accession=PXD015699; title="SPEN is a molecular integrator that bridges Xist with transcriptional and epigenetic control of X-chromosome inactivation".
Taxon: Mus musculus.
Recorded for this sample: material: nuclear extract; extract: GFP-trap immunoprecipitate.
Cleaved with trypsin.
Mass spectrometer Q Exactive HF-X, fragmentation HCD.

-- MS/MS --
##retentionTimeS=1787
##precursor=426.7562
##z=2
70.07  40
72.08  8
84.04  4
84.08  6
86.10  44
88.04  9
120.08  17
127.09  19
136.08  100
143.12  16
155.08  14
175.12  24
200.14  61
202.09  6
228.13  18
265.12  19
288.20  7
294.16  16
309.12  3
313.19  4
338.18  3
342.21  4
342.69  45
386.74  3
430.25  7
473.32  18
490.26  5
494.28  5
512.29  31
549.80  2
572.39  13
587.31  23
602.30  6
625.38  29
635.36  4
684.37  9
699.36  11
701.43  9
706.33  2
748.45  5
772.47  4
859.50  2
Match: NLISHLR (confidence 0.85)
Monoisotopic mass: 851.4977 Da
Mass error: +0.1 ppm
Intensity explained: 34%
Bond coverage: 4 of 6
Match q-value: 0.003
Protein's organism: Mus musculus
Residues whose order the peaks leave open: N1-L2, S4-H5
Assignments: 200.14 -> a2; 86.10 -> immonium L/I; 512.29 -> y4; 625.38 -> y5; 175.12 -> y1; 228.13 -> b2; 288.20 -> y2; 494.28 -> y4-H2O; 313.19 -> y5 2+; 338.18 -> int. ISH